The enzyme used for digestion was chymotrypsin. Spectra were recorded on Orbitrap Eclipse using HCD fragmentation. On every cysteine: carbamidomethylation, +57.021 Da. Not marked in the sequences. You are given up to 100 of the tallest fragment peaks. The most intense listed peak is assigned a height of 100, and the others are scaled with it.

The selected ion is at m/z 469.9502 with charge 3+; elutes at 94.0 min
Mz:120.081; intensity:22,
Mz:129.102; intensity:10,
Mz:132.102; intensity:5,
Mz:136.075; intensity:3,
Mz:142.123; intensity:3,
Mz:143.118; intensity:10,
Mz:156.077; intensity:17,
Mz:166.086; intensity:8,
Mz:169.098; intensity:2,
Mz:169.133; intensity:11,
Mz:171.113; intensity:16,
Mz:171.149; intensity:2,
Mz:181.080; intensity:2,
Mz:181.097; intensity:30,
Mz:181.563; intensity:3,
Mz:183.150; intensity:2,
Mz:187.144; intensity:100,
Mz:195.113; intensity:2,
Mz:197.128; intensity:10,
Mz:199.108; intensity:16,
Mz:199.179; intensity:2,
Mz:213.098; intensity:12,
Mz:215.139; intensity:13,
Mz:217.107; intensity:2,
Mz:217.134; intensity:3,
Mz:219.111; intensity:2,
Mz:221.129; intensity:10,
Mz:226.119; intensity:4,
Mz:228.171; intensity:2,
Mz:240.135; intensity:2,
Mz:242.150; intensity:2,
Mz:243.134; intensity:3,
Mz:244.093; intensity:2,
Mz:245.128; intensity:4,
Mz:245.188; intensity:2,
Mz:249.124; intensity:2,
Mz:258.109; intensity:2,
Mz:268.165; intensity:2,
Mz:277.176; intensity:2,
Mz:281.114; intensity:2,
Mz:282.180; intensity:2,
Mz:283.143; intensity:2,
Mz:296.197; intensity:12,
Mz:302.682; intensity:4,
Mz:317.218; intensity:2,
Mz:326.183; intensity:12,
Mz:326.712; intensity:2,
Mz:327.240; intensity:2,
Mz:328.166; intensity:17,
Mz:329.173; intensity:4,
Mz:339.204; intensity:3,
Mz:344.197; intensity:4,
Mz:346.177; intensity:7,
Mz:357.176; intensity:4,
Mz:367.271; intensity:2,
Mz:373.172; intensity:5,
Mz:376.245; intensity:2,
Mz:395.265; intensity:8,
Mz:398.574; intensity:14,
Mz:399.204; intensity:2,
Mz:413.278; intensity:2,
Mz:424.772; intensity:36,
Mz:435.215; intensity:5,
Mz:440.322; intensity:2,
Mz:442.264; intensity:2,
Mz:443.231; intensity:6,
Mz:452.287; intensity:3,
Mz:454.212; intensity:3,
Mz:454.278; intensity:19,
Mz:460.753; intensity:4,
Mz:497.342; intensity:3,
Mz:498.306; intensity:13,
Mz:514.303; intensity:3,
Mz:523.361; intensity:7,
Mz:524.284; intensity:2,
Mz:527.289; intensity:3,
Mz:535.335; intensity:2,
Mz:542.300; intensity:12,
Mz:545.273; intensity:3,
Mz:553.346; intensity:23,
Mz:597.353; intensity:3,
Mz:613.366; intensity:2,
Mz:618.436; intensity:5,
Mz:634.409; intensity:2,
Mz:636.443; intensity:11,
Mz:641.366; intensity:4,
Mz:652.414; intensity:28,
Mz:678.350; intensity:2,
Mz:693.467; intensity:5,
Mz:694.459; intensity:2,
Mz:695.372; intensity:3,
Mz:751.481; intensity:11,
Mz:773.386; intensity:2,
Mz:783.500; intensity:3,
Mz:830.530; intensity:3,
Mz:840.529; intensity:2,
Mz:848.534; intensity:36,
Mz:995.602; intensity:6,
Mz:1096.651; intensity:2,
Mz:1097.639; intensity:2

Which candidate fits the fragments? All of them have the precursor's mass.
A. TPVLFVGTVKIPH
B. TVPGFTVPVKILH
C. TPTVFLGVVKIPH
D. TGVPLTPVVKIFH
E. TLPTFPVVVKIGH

E, sequence TLPTFPVVVKIGH.

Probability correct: 0.99
Peak labels: y1 156.077, y2 213.098, y3 326.183, y4 454.278, y5 553.346, y5++ 277.176, y6 652.414, y6++ 326.712, y7 751.481, y7++ 376.245, y8 848.534, y8++ 424.772, y9 995.602, y9++ 498.306, y10 1096.651, y11++ 597.353, y11+++ 398.574, b2 215.139, b2-H2O 197.128, b5-H2O 542.300, a2 187.144, int IG-CO 143.118, int IG 171.113, int PT-H2O 181.097, int PT 199.108, int FP-CO 217.134, int TF-CO 221.129, int VK 228.171, int FP 245.128, int TF 249.124, int PVV 296.197, int VVK 327.240, int PTF-H2O 328.166, int FPV 344.197, int PTF 346.177, int PVVV 395.265, int VVKI 440.322, int PTFP 443.231, int PVVVK 523.361, int PVVVKI 636.443, int PTFPVV 641.366, imm F 120.081